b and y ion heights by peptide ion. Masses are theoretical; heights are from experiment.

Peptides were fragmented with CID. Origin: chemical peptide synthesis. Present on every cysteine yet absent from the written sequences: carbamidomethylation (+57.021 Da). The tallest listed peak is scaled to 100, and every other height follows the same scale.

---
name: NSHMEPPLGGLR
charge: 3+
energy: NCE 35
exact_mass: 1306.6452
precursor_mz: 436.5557
mz: [173.116, 175.119, 201.627, 202.082, 235.594, 258.169, 288.203, 300.116, 306.695, 345.224, 348.642, 355.221, 397.169, 402.246, 453.711, 470.182, 482.221, 485.263, 510.732, 515.330, 553.792, 567.274, 597.308, 599.224, 612.383, 696.277, 709.436, 793.330, 838.478, 906.414, 969.519, 1020.457]
intensity: [1, 1, 1, 1, 1, 1, 1, 2, 10, 8, 24, 100, 87, 79, 78, 1, 9, 1, 2, 22, 2, 1, 1, 36, 15, 8, 2, 1, 1, 1, 1, 1]
ion: ["y(3)++", "y(1)+", "y(4)++", "b(2)+", "b(4)++", "y(5)++", "y(2)+", "b(5)++", "y(6)++", "y(3)+", "b(6)++", "y(7)++", "b(7)++", "y(4)+", "b(8)++", "b(4)+", "b(9)++", "y(9)++", "b(10)++", "y(5)+", "y(10)++", "b(11)++", "y(11)++", "b(5)+", "y(6)+", "b(6)+", "y(7)+", "b(7)+", "y(8)+", "b(8)+", "y(9)+", "b(10)+"]

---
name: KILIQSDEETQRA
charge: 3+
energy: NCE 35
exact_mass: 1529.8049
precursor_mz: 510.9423
mz: [187.611, 234.681, 238.135, 242.186, 246.156, 298.710, 302.656, 342.226, 355.270, 367.177, 374.215, 399.740, 424.691, 464.261, 468.207, 468.354, 475.262, 528.782, 532.236, 579.306, 588.778, 596.413, 604.305, 643.335, 645.320, 683.445, 701.862, 721.386, 733.348, 798.472, 848.374, 927.515, 935.406, 1056.557, 1157.605]
intensity: [2, 1, 10, 9, 14, 20, 5, 4, 26, 6, 33, 17, 4, 44, 77, 77, 100, 28, 21, 45, 28, 32, 35, 14, 10, 9, 26, 39, 12, 21, 3, 12, 6, 4, 1]
ion: ["y(3)++", "b(4)++", "y(4)++", "b(2)+", "y(2)+", "b(5)++", "y(5)++", "b(6)++", "b(3)+", "y(6)++", "y(3)+", "b(7)++", "y(7)++", "b(8)++", "y(8)++", "b(4)+", "y(4)+", "b(9)++", "y(9)++", "b(10)++", "y(10)++", "b(5)+", "y(5)+", "b(11)++", "y(11)++", "b(6)+", "y(12)++", "b(12)++", "y(6)+", "b(7)+", "y(7)+", "b(8)+", "y(8)+", "b(9)+", "b(10)+"]

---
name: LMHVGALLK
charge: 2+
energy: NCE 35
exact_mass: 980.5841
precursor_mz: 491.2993
mz: [147.113, 222.663, 241.133, 245.132, 251.173, 260.197, 305.163, 369.237, 373.281, 382.191, 418.247, 434.757, 444.318, 481.259, 501.340, 538.281, 600.408, 609.318, 722.402, 737.467, 835.486, 868.507]
intensity: [1, 1, 1, 4, 1, 2, 1, 100, 1, 15, 1, 15, 2, 13, 18, 1, 21, 2, 4, 27, 8, 1]
ion: ["y(1)+", "y(4)++", "b(4)++", "b(2)+", "y(5)++", "y(2)+", "b(6)++", "y(7)++", "y(3)+", "b(3)+", "b(8)++", "y(8)++", "y(4)+", "b(4)+", "y(5)+", "b(5)+", "y(6)+", "b(6)+", "b(7)+", "y(7)+", "b(8)+", "y(8)+"]

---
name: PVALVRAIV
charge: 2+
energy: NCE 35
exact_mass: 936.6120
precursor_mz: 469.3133
mz: [197.128, 231.170, 268.166, 279.192, 302.207, 318.713, 335.734, 354.232, 371.253, 381.250, 410.774, 420.787, 458.309, 480.318, 557.377, 636.419, 670.461, 707.456, 741.498, 820.540, 840.567]
intensity: [26, 2, 18, 1, 1, 3, 1, 17, 1, 15, 86, 1, 10, 3, 29, 3, 19, 16, 100, 9, 5]
ion: ["b(2)+", "y(2)+", "b(3)+", "y(5)++", "y(3)+", "b(6)++", "y(6)++", "b(7)++", "y(7)++", "b(4)+", "b(8)++", "y(8)++", "y(4)+", "b(5)+", "y(5)+", "b(6)+", "y(6)+", "b(7)+", "y(7)+", "b(8)+", "y(8)+"]

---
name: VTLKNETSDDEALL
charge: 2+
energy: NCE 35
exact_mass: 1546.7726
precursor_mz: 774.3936
mz: [245.186, 314.207, 316.223, 437.237, 442.302, 445.266, 552.264, 556.345, 560.293, 616.786, 652.304, 674.336, 675.320, 685.388, 708.846, 724.859, 762.352, 786.436, 863.399, 873.468, 988.495, 992.442, 1103.521, 1106.485, 1232.564, 1234.580, 1303.601, 1347.664, 1416.685]
intensity: [4, 1, 3, 1, 2, 1, 4, 5, 2, 10, 67, 5, 4, 13, 100, 3, 6, 7, 6, 5, 6, 1, 6, 4, 6, 2, 27, 1, 2]
ion: ["y(2)+", "b(3)+", "y(3)+", "b(8)++", "b(4)+", "y(4)+", "b(10)++", "b(5)+", "y(5)+", "b(11)++", "b(12)++", "y(12)++", "y(6)+", "b(6)+", "b(13)++", "y(13)++", "y(7)+", "b(7)+", "y(8)+", "b(8)+", "b(9)+", "y(9)+", "b(10)+", "y(10)+", "b(11)+", "y(11)+", "b(12)+", "y(12)+", "b(13)+"]

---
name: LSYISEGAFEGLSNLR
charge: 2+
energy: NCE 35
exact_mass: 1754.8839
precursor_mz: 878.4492
mz: [288.203, 364.187, 402.246, 468.251, 477.271, 489.278, 564.303, 596.801, 602.362, 640.318, 659.383, 693.345, 696.859, 750.367, 778.391, 788.426, 821.404, 935.495, 968.472, 1006.532, 1063.553, 1097.515, 1154.536, 1192.596, 1267.620, 1279.628, 1354.652, 1392.712, 1468.695, 1555.775, 1581.780]
intensity: [7, 10, 20, 1, 12, 70, 5, 1, 19, 3, 96, 13, 13, 5, 31, 70, 28, 100, 16, 29, 98, 29, 13, 42, 35, 98, 15, 13, 7, 1, 10]
ion: ["y(2)+", "b(3)+", "y(3)+", "y(8)++", "b(4)+", "y(4)+", "b(5)+", "y(11)++", "y(5)+", "y(12)++", "y(6)+", "b(6)+", "y(13)++", "b(7)+", "y(14)++", "y(7)+", "b(8)+", "y(8)+", "b(9)+", "y(9)+", "y(10)+", "b(10)+", "b(11)+", "y(11)+", "b(12)+", "y(12)+", "b(13)+", "y(13)+", "b(14)+", "y(14)+", "b(15)+"]

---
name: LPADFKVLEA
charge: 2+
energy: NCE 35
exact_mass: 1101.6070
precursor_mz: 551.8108
mz: [211.144, 219.098, 282.181, 332.182, 336.689, 386.224, 397.208, 411.224, 431.250, 442.766, 446.742, 495.269, 507.287, 544.277, 559.345, 672.372, 706.413, 771.440, 821.440, 884.524, 892.477, 989.530, 1013.567]
intensity: [4, 2, 2, 1, 1, 1, 5, 1, 4, 1, 1, 100, 21, 3, 3, 2, 7, 6, 7, 11, 19, 3, 2]
ion: ["b(2)+", "y(2)+", "b(3)+", "y(3)+", "b(6)++", "b(7)++", "b(4)+", "y(7)++", "y(4)+", "b(8)++", "y(8)++", "y(9)++", "b(9)++", "b(5)+", "y(5)+", "b(6)+", "y(6)+", "b(7)+", "y(7)+", "b(8)+", "y(8)+", "y(9)+", "b(9)+"]

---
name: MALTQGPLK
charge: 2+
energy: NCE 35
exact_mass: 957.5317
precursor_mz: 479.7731
mz: [147.113, 203.085, 260.197, 271.668, 316.169, 322.192, 357.250, 378.734, 414.253, 414.271, 417.217, 542.330, 545.275, 602.297, 643.377, 699.349, 756.461, 812.433, 827.499]
intensity: [3, 34, 1, 1, 21, 1, 7, 21, 27, 27, 10, 20, 9, 4, 59, 1, 100, 11, 28]
ion: ["y(1)+", "b(2)+", "y(2)+", "y(5)++", "b(3)+", "y(6)++", "y(3)+", "y(7)++", "y(8)++", "y(4)+", "b(4)+", "y(5)+", "b(5)+", "b(6)+", "y(6)+", "b(7)+", "y(7)+", "b(8)+", "y(8)+"]

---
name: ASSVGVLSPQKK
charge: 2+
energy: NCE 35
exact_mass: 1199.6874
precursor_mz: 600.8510
mz: [246.108, 275.208, 345.177, 350.721, 400.255, 402.198, 403.266, 428.766, 478.300, 500.319, 501.267, 521.816, 565.332, 587.351, 614.351, 700.435, 701.383, 798.436, 799.504, 856.525, 926.494, 955.594, 1042.625, 1054.589, 1129.658]
intensity: [2, 5, 3, 1, 1, 5, 2, 19, 25, 47, 22, 45, 11, 83, 4, 96, 34, 1, 27, 100, 4, 9, 5, 7, 1]
ion: ["b(3)+", "y(2)+", "b(4)+", "y(6)++", "y(7)++", "b(5)+", "y(3)+", "y(8)++", "y(9)++", "y(4)+", "b(6)+", "y(10)++", "y(11)++", "y(5)+", "b(7)+", "y(6)+", "b(8)+", "b(9)+", "y(7)+", "y(8)+", "b(10)+", "y(9)+", "y(10)+", "b(11)+", "y(11)+"]

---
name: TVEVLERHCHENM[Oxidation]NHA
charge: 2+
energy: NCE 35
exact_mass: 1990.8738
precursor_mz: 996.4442
mz: [330.166, 341.157, 429.234, 488.192, 514.687, 542.318, 583.217, 602.235, 661.267, 671.361, 695.830, 725.789, 731.278, 826.369, 827.462, 831.865, 868.337, 883.391, 896.386, 964.521, 1028.367, 1124.552, 1165.426, 1261.611, 1321.527, 1390.653, 1450.570, 1504.696, 1563.654, 1651.732, 1765.774]
intensity: [1, 1, 1, 1, 1, 1, 1, 3, 1, 1, 1, 1, 1, 2, 5, 3, 3, 6, 1, 100, 2, 3, 2, 4, 2, 6, 1, 2, 1, 1, 1]
ion: ["b(3)+", "y(3)+", "b(4)+", "y(4)+", "y(8)++", "b(5)+", "y(9)++", "y(5)+", "y(10)++", "b(6)+", "b(11)++", "y(11)++", "y(6)+", "b(13)++", "b(7)+", "y(13)++", "y(7)+", "b(14)++", "y(14)++", "b(8)+", "y(8)+", "b(9)+", "y(9)+", "b(10)+", "y(10)+", "b(11)+", "y(11)+", "b(12)+", "y(12)+", "b(13)+", "b(14)+"]

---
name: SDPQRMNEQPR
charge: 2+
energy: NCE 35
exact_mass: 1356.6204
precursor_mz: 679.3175
mz: [272.172, 322.162, 358.163, 387.682, 400.230, 428.178, 465.732, 479.706, 529.273, 578.288, 584.279, 592.262, 635.802, 643.316, 715.319, 774.356, 829.362, 930.457, 958.405, 1058.516, 1086.463, 1155.569, 1183.516]
intensity: [1, 1, 1, 1, 2, 1, 1, 1, 1, 100, 1, 1, 1, 1, 1, 1, 1, 1, 2, 1, 1, 1, 1]
ion: ["y(2)+", "y(5)++", "b(6)++", "y(6)++", "y(3)+", "b(4)+", "y(7)++", "b(8)++", "y(4)+", "y(9)++", "b(5)+", "b(10)++", "y(10)++", "y(5)+", "b(6)+", "y(6)+", "b(7)+", "y(7)+", "b(8)+", "y(8)+", "b(9)+", "y(9)+", "b(10)+"]

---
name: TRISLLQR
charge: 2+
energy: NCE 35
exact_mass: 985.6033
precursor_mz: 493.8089
mz: [175.119, 258.156, 265.176, 286.182, 303.178, 342.724, 365.235, 371.240, 406.753, 416.262, 443.285, 458.272, 529.346, 571.356, 616.378, 684.440, 729.462, 812.499]
intensity: [25, 19, 1, 9, 5, 4, 1, 6, 1, 13, 15, 7, 13, 24, 56, 50, 100, 62]
ion: ["y(1)+", "b(2)+", "y(4)++", "b(5)++", "y(2)+", "b(6)++", "y(6)++", "b(3)+", "b(7)++", "y(3)+", "y(7)++", "b(4)+", "y(4)+", "b(5)+", "y(5)+", "b(6)+", "y(6)+", "b(7)+"]